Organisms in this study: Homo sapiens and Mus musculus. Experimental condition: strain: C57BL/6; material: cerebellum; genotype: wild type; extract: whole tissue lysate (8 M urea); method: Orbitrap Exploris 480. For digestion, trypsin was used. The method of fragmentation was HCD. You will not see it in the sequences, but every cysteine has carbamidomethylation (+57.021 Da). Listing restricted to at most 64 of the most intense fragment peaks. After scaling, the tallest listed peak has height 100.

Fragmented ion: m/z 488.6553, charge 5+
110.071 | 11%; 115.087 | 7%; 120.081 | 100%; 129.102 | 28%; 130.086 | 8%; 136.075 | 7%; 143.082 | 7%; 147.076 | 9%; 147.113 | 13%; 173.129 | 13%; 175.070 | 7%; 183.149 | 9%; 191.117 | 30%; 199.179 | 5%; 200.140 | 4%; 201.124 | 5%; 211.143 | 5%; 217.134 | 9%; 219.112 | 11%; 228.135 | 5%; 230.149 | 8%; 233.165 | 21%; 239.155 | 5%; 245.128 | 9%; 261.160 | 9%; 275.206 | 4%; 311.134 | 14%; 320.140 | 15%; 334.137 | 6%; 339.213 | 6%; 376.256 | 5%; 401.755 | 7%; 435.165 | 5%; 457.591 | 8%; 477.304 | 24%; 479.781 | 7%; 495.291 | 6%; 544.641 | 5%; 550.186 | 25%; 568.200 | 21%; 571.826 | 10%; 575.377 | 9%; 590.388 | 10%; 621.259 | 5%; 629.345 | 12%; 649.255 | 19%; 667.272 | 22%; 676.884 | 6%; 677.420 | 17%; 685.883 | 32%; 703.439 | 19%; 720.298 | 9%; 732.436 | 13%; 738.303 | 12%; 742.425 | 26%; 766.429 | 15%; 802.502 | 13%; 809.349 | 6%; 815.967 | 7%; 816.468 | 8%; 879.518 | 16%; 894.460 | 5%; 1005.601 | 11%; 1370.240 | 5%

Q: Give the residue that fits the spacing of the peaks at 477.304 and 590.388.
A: The interval measures 113.084 and matches leucine or isoleucine (L/I), residue mass 113.084.

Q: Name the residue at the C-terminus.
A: Lysine, written K.

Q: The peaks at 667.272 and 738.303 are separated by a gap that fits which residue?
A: The separation is 71.031, consistent with alanine (A) at residue mass 71.037.

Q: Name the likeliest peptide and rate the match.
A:
* EGHEDVAAFLLDHGASLSITTKK	99%

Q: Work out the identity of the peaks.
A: 110.071 = immonium H; 115.087 = int AA-CO; 120.081 = immonium F; 129.102 = y1-H2O+; 130.086 = y1-NH3+; 143.082 = int AA; 147.113 = y1+; 173.129 = int SL-CO; 191.117 = int AF-CO; 201.124 = int SL; 219.112 = int AF; 230.149 = y4-H2O++; 233.165 = int FL-CO; 239.155 = y4++; 261.160 = int FL; 275.206 = y2+; 334.137 = b6++; 339.213 = y6++; 376.256 = y3+; 435.165 = b4-H2O+; 457.591 = y13+++; 477.304 = y4+; 495.291 = y14+++; 550.186 = b5-H2O+; 568.200 = b5+; 571.826 = y11++; 590.388 = y5+; 629.345 = y12++; 649.255 = b6-H2O+; 667.272 = b6+; 676.884 = y13-H2O++; 677.420 = y6+; 685.883 = y13++; 720.298 = b7-H2O+; 738.303 = b7+; 742.425 = y14++; 809.349 = b8+; 815.967 = y15++; 816.468 = y15++ isotope; 1005.601 = y10+

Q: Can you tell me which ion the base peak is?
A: m/z 120.081 is labelled immonium F, which refers to the immonium ion of phenylalanine.

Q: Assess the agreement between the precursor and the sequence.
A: The theoretical m/z is 488.6561, which gives an error of -1.7 ppm.

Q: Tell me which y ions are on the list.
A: y1, y2, y3, y4, y5, y6, y10, y11, y12, y13, y14 and y15.

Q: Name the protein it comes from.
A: Ankyrin-3 (ANK3, Q12955, Homo sapiens), residues 542 to 564 (other genes whose proteins hold it: 1).